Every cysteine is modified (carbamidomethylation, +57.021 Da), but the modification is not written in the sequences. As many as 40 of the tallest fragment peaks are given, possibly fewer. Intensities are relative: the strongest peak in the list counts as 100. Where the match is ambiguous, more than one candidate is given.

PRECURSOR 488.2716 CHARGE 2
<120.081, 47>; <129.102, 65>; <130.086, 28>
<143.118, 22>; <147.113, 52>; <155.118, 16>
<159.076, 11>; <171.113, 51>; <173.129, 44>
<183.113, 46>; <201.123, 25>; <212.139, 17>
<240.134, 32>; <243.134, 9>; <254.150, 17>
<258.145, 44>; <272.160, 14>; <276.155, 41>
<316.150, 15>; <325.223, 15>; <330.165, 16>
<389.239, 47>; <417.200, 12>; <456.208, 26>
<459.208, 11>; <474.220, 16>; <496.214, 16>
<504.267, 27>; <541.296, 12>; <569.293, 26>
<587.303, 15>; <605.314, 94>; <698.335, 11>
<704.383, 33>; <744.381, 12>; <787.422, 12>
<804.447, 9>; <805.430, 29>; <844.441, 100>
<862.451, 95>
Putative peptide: IGTVTDIEK [0.99]
Modified residues: none
Molecular formula: C42H74N10O16
Calculated mass: 974.5284 Da
Precursor mass error: +0.2 ppm
Matched intensity: 81%
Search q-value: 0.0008
Neutral mass: 974.529 Da
Order not shown by the fragments: none
Ions assigned: 147.11 = y1, 276.16 = y2, 389.24 = y3, 504.27 = y4, 605.31 = y5, 704.38 = y6, 805.43 = y7, 862.45 = y8, 171.11 = b2, 272.16 = b3, 587.30 = b6, 129.10 = y1-18, 130.09 = y1-17, 258.15 = y2-18, 787.42 = y7-18, 844.44 = y8-18, 254.15 = b3-18, 569.29 = b6-18, 143.12 = a2, 159.08 = internal GT, 173.13 = internal TV-28, 183.11 = internal TV-18, 201.12 = internal TV, 243.13 = internal IE, 316.15 = internal VTD, 330.17 = internal TDI, 417.20 = internal TVTD, 459.21 = internal TDIE

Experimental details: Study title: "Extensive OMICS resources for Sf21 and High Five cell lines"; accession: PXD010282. The study covers Spodoptera frugiperda and Trichoplusia ni. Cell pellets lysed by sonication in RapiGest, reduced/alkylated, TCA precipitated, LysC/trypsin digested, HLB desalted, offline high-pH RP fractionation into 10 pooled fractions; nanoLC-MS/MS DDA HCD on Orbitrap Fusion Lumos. The sample: strain: Sf21; material: cells; extract: tryptic peptides, high pH reversed-phase prefractionated; method: MaxQuant Andromeda peak list, HCD FTMS. Digested with trypsin. These are deconvoluted peaks, so an ion of higher charge, the precursor included, can appear at its 1+ m/z.